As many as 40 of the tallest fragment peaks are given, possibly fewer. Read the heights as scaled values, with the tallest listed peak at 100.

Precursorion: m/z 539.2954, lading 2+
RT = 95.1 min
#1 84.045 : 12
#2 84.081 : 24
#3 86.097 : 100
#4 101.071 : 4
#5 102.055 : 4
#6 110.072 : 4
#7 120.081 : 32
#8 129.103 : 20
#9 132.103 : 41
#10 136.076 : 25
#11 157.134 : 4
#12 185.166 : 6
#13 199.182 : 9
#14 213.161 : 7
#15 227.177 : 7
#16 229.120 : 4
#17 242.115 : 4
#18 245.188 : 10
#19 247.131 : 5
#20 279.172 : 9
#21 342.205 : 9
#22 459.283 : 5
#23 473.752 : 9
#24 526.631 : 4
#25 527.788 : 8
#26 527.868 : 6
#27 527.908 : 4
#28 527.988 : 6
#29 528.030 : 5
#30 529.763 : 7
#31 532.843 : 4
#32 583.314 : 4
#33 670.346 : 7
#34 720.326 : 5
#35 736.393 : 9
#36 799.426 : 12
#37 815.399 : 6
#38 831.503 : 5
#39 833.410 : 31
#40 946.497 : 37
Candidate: LLDPGSSYLL
Probability: 0.99
Modified residues: none
Theoretical neutral mass: 1076.5754 Da
Mass error: +0.8 ppm
Intensity explained: 59%
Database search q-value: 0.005
Protein: PRKC apoptosis WT1 regulator protein (PAWR, Q96IZ0)
Neutral mass: 1076.576 Da
Residues whose order the peaks leave open: P4-S6
Identified fragments: Imm-L/I at 86.10; y1 at 132.10; Imm-Y at 136.08; a2 at 199.18; b2 at 227.18; internal-LD at 229.12; internal-PGS at 242.12; y2 at 245.19; b3 at 342.21; b6 at 583.31; b7 at 670.35; y7 at 736.39; b8-H2O at 815.40; b8 at 833.41; b9 at 946.50

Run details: The sample originates from Homo sapiens. Sample conditions: run type: fraction series; strain: SK-N-MC expressing HLA-A*02:01; material: cells; health: Ewing sarcoma; treatment: interferon gamma; dose: 100 IU/mL; time: 24 h; extract: HLA class I peptides (bb7.2 immunoprecipitation); fraction: 7. No protease was used to prepare these peptides. Fragmentation by HCD; spectra measured on Orbitrap Fusion.